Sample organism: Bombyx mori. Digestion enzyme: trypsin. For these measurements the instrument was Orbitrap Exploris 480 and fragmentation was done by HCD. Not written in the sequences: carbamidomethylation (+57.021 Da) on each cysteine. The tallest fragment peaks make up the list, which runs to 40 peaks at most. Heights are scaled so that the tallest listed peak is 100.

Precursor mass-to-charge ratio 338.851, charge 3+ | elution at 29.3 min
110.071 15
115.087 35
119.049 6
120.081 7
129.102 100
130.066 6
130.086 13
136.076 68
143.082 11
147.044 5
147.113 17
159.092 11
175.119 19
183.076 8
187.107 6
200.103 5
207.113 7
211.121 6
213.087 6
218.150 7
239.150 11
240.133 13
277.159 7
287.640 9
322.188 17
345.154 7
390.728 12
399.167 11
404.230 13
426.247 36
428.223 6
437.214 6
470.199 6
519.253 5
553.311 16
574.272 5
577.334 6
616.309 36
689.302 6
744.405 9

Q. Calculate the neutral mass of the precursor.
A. 1013.531 Da = 3 × (m/z − 1.00728).

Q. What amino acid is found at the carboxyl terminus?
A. That is lysine (K).

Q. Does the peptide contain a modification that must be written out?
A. No, none.

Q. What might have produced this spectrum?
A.
* AAQKPDWAK (secure)

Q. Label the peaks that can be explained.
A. 115.087 a2 | 129.102 y1-H2O | 130.086 y1-NH3 | 143.082 b2 | 147.113 y1 | 159.092 imm. W | 218.150 y2 | 240.133 b5-NH3++ | 399.167 int. PDW | 404.230 y3 | 428.223 y7-NH3++ | 519.253 y4 | 616.309 y5 | 744.405 y6

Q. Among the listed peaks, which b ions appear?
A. b2.

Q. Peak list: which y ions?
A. y1, y2, y3, y4, y5 and y6.